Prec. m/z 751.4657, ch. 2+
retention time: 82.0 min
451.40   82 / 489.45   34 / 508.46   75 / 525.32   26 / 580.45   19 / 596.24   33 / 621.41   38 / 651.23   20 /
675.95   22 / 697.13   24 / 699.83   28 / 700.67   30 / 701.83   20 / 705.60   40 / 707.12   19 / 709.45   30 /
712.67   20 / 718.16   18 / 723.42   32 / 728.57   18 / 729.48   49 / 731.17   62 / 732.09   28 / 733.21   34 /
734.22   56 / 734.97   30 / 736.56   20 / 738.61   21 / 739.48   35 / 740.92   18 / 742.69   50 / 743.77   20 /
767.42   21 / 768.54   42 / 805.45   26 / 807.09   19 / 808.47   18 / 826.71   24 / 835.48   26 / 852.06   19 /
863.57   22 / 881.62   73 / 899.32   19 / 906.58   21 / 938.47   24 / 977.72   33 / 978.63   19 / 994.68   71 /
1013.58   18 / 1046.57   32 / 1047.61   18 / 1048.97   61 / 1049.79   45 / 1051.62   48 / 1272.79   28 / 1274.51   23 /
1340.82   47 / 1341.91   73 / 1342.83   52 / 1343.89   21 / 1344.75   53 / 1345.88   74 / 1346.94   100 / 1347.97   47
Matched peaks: 451.40 is y1+ +K[TMTpro], 508.46 is y2+ +G, 621.41 is y3+ +I, 906.58 is y6+ +TAL, 977.72 is y7+ +A, 489.45 is y7++, 525.32 is b2+ +[TMTpro]-GY, 768.54 is b5+ +ATA, 881.62 is b6+ +L, 994.68 is b7+ +I, 1051.62 is b8+ +G, 863.57 is b6-H2O+, 742.69 is p-H2O++, 978.63 is y7+ iso1
Putative peptide: [TMTpro]-GYATALIGK[TMTpro] (secure, 99%)
Modified residues: a TMTpro tag on the N-terminus and a TMTpro tag on K9
Chemical formula: C57[13C]14H118N12[15N]4O18
Bonds covered: 6 of 8
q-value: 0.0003
Species: Mus musculus
Neutral mass: 1500.917 Da
Order not fixed by the main ion series: G1-Y2, T4-A5

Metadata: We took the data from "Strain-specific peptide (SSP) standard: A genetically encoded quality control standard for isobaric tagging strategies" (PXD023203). Origin (species): Mus musculus. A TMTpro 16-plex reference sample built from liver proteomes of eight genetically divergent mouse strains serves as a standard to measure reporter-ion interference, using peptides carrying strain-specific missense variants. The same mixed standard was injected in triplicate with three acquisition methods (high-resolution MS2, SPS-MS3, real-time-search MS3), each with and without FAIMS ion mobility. Sample details: material: liver; mixed channels: liver from 8 mouse strains (129S1/SvImJ, A/J, C57BL/6J, CAST/EiJ, NOD/ShiLtJ, NZO/HlLtJ, PWK/PhJ, WSB/EiJ). The protein sample was treated with trypsin for digestion. Instrument: Orbitrap Eclipse (fragmentation by CID). MS2 resolution: low (0.5 m/z tolerance).